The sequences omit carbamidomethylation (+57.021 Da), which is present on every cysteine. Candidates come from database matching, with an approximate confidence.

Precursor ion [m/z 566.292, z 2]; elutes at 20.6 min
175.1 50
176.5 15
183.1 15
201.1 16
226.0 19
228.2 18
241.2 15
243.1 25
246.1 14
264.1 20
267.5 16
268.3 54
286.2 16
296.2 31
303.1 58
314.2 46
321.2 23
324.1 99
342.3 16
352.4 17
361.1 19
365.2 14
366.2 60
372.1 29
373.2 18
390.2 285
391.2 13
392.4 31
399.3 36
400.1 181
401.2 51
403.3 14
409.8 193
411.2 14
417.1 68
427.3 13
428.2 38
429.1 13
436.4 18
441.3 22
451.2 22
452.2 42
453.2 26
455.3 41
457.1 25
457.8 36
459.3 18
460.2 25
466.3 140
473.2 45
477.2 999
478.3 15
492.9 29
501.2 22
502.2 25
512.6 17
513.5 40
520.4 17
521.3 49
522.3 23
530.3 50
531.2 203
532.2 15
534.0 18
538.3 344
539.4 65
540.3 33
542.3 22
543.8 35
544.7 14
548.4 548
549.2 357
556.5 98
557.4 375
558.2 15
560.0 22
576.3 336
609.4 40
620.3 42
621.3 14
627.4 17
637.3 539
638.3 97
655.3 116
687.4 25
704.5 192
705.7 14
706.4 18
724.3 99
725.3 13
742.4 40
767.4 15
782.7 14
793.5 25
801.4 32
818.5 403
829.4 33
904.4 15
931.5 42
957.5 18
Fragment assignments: 175.1 [y1] | 296.2 [b3-H2O] | 303.1 [y2] | 314.2 [b3] | 390.2 [y3] | 391.2 [y3 13C] | 400.1 [a4] | 409.8 [y7++] | 428.2 [b4] | 429.1 [b4 13C] | 460.2 [y4-NH3] | 466.3 [y8++] | 477.2 [y4] | 478.3 [y4 13C] | 538.3 [b5-H2O] | 539.4 [b5-H2O 13C] | 557.4 [prec-H2O++] | 576.3 [y5] | 637.3 [b6-H2O] | 655.3 [b6] | 687.4 [y6-NH3] | 704.5 [y6] | 724.3 [b7-H2O] | 742.4 [b7] | 818.5 [y7] | 829.4 [b8] | 931.5 [y8]
Candidate sequences:
* EAINQVSSQR [0.99]
Mods: none; Molecular formula: C45H78N16O18; Intensity explained: 60%; Bonds covered: 8 of 9; Species: Bacillus subtilis; Residues the ladder does not order: E1-A2

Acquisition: Derived from Bacillus subtilis subsp. subtilis str. 168. Conditions of this sample: strain: 168 trp+; material: cells; extract: trypsin digest; method: LTQ Orbitrap Elite, CID. enzyme=trypsin. Tandem mass spectra were obtained by CID. Low-resolution MS/MS; allow 0.5 m/z on fragment masses.